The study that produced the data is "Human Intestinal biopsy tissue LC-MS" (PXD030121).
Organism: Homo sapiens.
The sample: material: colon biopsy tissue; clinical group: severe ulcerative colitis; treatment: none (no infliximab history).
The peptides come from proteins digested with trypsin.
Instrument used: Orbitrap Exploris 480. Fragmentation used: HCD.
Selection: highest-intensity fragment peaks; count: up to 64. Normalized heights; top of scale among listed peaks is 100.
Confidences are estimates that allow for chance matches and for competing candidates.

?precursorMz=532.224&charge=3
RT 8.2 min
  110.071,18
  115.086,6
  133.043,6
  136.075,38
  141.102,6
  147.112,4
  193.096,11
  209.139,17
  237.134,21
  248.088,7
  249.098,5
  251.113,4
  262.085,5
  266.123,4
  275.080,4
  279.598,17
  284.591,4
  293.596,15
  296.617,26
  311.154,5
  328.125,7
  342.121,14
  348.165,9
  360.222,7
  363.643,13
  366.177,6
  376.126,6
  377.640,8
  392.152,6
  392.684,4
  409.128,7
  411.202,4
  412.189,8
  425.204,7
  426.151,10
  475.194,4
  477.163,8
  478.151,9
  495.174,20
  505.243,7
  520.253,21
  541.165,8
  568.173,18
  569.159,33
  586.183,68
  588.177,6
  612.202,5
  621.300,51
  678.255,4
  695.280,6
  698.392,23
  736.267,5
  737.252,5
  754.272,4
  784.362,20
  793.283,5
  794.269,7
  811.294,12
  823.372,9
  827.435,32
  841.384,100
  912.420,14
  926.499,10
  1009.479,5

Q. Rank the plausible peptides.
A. QHC[Carbamidomethyl]C[Carbamidomethyl]PAGYTC[Carbamidomethyl]NVK
Confidence in the match: very strong, 99%

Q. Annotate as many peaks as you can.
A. 147.11 (y1), 360.22 (y3), 520.25 (y4), 621.30 (y5), 311.15 (y5^2+), 784.36 (y6), 392.68 (y6^2+), 841.38 (y7), 912.42 (y8), 1009.48 (y9), 505.24 (y9^2+), 266.12 (b2), 426.15 (b3), 586.18 (b4), 293.60 (b4^2+), 342.12 (b5^2+), 754.27 (b6), 377.64 (b6^2+), 811.29 (b7), 823.37 (y7-H2O), 412.19 (y7-H2O^2+), 249.10 (b2-NH3), 409.13 (b3-NH3), 568.17 (b4-H2O), 569.16 (b4-NH3), 284.59 (b4-H2O^2+), 736.27 (b6-H2O), 737.25 (b6-NH3), 793.28 (b7-H2O), 794.27 (b7-NH3), 262.09 (TC[Carbamidomethyl] internal), 275.08 (C[Carbamidomethyl]N internal), 376.13 (TC[Carbamidomethyl]N internal), 475.19 (TC[Carbamidomethyl]NV internal), 110.07 (H immonium), 133.04 (C(cam) immonium), 136.08 (Y immonium)
Probably mixed in: HVEPGNAAIR/2 at m/z 532.28, with 237.13 (b2), 366.18 (b3), 698.39 (y7), 827.44 (y8), 926.50 (y9)